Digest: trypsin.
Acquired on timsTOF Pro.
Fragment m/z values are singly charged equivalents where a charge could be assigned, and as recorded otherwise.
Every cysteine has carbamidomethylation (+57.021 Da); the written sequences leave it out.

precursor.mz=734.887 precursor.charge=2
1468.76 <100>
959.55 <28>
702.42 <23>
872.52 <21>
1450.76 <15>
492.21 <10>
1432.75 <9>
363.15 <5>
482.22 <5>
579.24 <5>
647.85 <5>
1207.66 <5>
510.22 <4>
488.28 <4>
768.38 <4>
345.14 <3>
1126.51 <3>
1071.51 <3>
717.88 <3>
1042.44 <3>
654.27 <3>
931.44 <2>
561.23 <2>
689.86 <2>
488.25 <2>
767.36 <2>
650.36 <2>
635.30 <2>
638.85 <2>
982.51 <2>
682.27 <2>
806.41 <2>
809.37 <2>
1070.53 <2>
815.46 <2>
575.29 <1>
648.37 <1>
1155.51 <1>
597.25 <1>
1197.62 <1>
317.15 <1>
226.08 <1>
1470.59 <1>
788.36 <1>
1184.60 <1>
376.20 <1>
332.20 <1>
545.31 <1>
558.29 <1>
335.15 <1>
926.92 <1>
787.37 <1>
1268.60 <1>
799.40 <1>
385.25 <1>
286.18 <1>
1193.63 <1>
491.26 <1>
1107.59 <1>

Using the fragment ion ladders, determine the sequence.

The neutral mass of the precursor (m/z 734.887, 2+) is 1467.759 Da.

Here is the y series, read from the C-terminus and starting from water plus a proton (19.018):
y 488.28: +469.26 = a gap, not read here
y 702.42: +214.14 = maybe L/I + T; order not shown
y 872.52: +170.10 = maybe A + V, or G + L/I; order not shown
y 959.55: +87.03 = S
y 1207.66: +248.11 = maybe F + T; order not shown
Step from the final y ion to the whole peptide (MH+): 261.11 = maybe F + N; order not shown

The b ladder begins at 1.007 (a proton) and is read from the N-terminus:
b 363.15: +362.14 = a gap, not read here
b 510.22: +147.07 = F
b 597.25: +87.03 = S
b 654.27: +57.02 = G
b 767.36: +113.09 = L/I

The complement of y 1207.66 lies 101.04 from b 363.15: T

Putting the steps together: <gap 261.11>TFSGL<gap 214.14><gap 469.26>. This is not a full sequence. Any L could be I.

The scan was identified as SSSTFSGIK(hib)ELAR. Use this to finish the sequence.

261.11 Da is SSS, whose residues add up to 261.096.
214.14 Da is K(hib), whose residues add up to 214.132.
469.26 Da is ELAR, whose residues add up to 469.265.
Its calculated mass is 1467.757 Da, and the precursor gives 1467.759.

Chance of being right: 90%
Ion assignments: 488.28 (y4); 702.42 (y5); 872.52 (y7); 959.55 (y8); 1207.66 (y10); 647.85 (y11²⁺); 363.15 (b4); 510.22 (b5); 597.25 (b6); 654.27 (b7); 767.36 (b8); 545.31 (y9-NH3²⁺); 638.85 (y11-H2O²⁺); 345.14 (b4-H2O); 492.21 (b5-H2O); 579.24 (b6-H2O); 482.22 (a5); 1468.76 (prec); 385.25 (int. GIK(hib))